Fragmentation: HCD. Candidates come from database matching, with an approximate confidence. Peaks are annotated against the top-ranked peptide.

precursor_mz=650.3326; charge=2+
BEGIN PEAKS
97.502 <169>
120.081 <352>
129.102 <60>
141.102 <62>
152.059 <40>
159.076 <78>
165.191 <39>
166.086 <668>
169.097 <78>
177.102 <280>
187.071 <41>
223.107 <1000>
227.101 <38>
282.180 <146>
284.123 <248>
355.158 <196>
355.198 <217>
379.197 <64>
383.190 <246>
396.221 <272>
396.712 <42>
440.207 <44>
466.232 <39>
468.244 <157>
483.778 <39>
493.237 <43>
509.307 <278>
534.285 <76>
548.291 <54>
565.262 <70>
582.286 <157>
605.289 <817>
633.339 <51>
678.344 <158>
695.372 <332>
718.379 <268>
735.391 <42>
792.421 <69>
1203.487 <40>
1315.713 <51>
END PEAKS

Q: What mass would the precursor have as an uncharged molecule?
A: Neutral mass = 2 × (m/z − 1.00728) = 1298.651 Da.

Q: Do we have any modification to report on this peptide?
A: None to report.

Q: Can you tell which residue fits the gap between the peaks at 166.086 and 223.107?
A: Peak-to-peak difference 57.021; matches glycine (G), residue mass 57.021.

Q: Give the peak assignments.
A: 120.081 [imm. F]; 141.102 [int. AP-CO]; 159.076 [a2]; 166.086 [y1]; 169.097 [int. AP]; 187.071 [b2]; 223.107 [y2]; 227.101 [int. PE]; 282.180 [int. PAL]; 284.123 [b3]; 355.158 [b4]; 379.197 [y4]; 383.190 [int. PEGV]; 396.221 [int. PALN]; 468.244 [b5]; 509.307 [int. PALNL]; 565.262 [b6-NH3]; 582.286 [b6]; 605.289 [y6]; 678.344 [b7-NH3]; 695.372 [b7]; 718.379 [y7]; 792.421 [b8]

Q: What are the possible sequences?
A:
* DAPALNLPEGVGF | very high, 99%